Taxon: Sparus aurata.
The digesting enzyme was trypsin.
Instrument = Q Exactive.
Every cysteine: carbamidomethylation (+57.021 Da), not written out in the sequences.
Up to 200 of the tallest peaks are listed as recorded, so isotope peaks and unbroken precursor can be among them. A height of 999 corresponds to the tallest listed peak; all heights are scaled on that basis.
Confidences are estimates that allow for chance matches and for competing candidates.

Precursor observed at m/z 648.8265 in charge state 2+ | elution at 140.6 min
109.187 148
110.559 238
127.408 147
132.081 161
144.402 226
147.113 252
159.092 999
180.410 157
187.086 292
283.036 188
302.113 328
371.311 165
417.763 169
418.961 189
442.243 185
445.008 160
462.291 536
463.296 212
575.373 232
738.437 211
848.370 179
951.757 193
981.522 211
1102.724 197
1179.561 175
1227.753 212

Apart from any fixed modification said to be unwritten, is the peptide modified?
Yes. Mods: acetylation on the N-terminus.

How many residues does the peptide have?
Peptide length = 10 residues.

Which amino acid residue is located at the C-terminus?
It is lysine (K).

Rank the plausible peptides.
[Acetyl]-SWDQYITTLK
Confidence in the match: confident, 99%

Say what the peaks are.
147.113  y1
159.092  W immonium
462.291  y4
463.296  y4 M+1
575.373  y5
738.437  y6
981.522  y8

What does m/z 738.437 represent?
m/z 738.437: y6, the last 6 residues (YITTLK), charge 1+.

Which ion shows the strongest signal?
The peak at m/z 159.092 is W immonium: the immonium ion of tryptophan.